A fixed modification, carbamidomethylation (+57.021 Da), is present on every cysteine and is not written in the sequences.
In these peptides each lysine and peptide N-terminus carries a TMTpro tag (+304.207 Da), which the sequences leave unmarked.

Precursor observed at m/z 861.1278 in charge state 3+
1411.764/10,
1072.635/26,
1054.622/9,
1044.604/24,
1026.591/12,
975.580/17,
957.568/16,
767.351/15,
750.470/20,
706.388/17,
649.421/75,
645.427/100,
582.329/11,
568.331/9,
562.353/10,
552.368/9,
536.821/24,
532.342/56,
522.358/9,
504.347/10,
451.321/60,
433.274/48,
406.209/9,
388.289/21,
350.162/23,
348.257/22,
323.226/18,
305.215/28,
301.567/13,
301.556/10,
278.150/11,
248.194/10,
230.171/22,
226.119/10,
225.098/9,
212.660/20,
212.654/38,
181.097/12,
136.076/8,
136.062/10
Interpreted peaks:
451.321 → y1 +K
552.368 → y2 +T
649.421 → y3 +P
750.470 → y4 +T
975.580 → y6 +PQ
1072.635 → y7 +P
536.821 → y7++
433.274 → b1 +Q
532.342 → b2 +V
645.427 → b3 +L
957.568 → b7
1044.604 → b8 +S
1054.622 → y7-H2O
1026.591 → b8-H2O
582.329 → b9-H2O++
1411.764 → b11-H3PO4
706.388 → b11-H3PO4++
504.347 → a2
225.098 → internal-SH
226.119 → internal-PQ
305.215 → intact tag
Leading candidate: QVLPSGASHFT(ph)PPQTPTK (75%); or QVLPSGAS(ph)HFTPPQTPTK (20%)
Positional isomers that this scan does not fully resolve.
Species: Mus musculus

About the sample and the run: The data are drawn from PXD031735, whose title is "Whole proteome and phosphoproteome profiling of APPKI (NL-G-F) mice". The material is from Mus musculus. The sample: material: brain. Peptides were generated by digestion with trypsin. Recorded with HCD fragmentation (instrument: Q Exactive HF).